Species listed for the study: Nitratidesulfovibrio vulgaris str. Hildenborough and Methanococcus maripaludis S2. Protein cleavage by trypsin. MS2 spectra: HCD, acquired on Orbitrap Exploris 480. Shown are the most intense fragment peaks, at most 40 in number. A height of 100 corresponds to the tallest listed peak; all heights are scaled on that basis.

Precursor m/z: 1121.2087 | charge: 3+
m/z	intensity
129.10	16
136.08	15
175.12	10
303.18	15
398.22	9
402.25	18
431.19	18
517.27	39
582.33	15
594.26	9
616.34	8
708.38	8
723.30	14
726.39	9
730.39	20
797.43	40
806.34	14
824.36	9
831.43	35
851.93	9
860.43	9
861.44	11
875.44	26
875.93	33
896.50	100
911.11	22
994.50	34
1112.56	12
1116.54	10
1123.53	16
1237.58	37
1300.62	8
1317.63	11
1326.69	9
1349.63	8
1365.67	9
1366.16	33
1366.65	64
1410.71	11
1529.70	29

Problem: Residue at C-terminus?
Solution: The residue is arginine (R).

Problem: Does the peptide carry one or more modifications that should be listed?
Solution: No, none.

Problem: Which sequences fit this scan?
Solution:
1. IFHAGSLAVPFGEYETLYENEYTNVDVQR | 99%

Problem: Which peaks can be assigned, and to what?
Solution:
136.08,imm Y
175.12,y1
303.18,y2
398.22,b3
402.25,y3
431.19,int(PFGE)
517.27,y4
594.26,int(PFGEY)
616.34,y5
708.38,b7-H2O
726.39,b7
730.39,y6
797.43,b8
831.43,y7
860.43,b16 2+
896.50,b9
994.50,y8
1123.53,y9
1237.58,y10
1326.69,b13
1366.16,y23-H2O 2+
1366.65,y23-NH3 2+
1529.70,y12

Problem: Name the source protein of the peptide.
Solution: Uncharacterized solute-binding protein MMP1652 (MMP1652, P61618, Methanococcus maripaludis), residues 28 to 56.

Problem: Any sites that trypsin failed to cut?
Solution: No.

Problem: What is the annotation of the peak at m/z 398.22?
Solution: The ion b3 gives the peak at m/z 398.22; it corresponds to the first 3 residues (IFH), charge 1+.